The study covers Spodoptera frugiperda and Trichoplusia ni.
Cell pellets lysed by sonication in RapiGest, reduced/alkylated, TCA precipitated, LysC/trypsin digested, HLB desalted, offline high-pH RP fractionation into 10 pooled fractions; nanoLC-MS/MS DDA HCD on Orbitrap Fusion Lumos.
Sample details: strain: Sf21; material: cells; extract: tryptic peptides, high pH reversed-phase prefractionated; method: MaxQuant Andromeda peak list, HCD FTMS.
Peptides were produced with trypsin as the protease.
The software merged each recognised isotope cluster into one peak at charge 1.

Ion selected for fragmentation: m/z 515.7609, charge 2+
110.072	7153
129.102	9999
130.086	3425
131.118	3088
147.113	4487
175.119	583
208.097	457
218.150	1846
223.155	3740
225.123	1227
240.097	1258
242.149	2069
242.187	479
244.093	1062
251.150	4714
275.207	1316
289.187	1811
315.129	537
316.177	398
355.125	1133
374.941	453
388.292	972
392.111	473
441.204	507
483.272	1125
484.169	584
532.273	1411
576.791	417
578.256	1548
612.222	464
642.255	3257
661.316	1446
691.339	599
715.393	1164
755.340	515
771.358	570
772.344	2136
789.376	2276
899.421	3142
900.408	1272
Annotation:
129.102 → y1-H2O
130.086 → y1-NH3
147.113 → y1
218.150 → y2
225.123 → b2-NH3
242.149 → b2
289.187 → y3
315.129 → internal NEA
532.273 → y5
661.316 → y6
771.358 → y7-H2O
772.344 → y7-NH3
789.376 → y7
899.421 → y8-H2O
900.408 → y8-NH3
Call: IQQENEAAK (prob. 0.99)
Modifications: none
Calculated mass: 1029.5091 Da
Bonds covered: 6 of 8
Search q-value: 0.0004
Observed mass: 1029.507 Da
Order taken from the database: I1-Q2, N5-E6